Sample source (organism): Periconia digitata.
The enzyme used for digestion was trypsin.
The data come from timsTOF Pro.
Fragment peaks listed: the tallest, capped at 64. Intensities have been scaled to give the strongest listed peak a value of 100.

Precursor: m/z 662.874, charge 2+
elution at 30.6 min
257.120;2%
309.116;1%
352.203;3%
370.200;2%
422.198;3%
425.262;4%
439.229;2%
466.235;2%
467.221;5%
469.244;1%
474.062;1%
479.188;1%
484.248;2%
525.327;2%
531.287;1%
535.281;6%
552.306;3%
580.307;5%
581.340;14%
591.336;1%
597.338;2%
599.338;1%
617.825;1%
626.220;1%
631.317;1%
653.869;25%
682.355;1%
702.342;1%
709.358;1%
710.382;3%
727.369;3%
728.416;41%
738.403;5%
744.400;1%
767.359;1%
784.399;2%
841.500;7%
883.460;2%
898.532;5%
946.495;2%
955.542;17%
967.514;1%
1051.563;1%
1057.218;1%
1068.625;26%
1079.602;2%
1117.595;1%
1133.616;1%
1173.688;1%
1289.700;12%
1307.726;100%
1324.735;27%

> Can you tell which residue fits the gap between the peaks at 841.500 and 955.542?
Gap of 114.042 observed, consistent with residue mass 114.043 for asparagine (N).

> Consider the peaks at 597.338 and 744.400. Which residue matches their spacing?
Spacing 147.062 -> phenylalanine (F), residue mass 147.068.

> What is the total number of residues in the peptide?
A total of 11 residues.

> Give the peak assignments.
y3 425.262
y6 728.416
y7 841.500
y8 955.542
y9 1068.625
b2 257.120
b4 484.248
b5 597.338
b6 744.400
b4-18 466.235
b4-17 467.221
b5-17 580.307
b6-17 727.369
b7-17 784.399
b8-17 883.460
prec-18^2 653.869
prec 1324.735

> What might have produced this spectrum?
QQLNIFGVIHR [99%]

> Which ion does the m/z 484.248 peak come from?
The identity of the m/z 484.248 peak is b4: the first 4 residues (QQLN), charge 1+.

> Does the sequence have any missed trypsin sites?
Missed cleavages: none.

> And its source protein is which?
Alpha-1,4 glucan phosphorylase (PDIGIT_LOCUS213, A0A9W4XCY4), residues 628 to 638.

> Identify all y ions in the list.
y3, y6, y7, y8 and y9.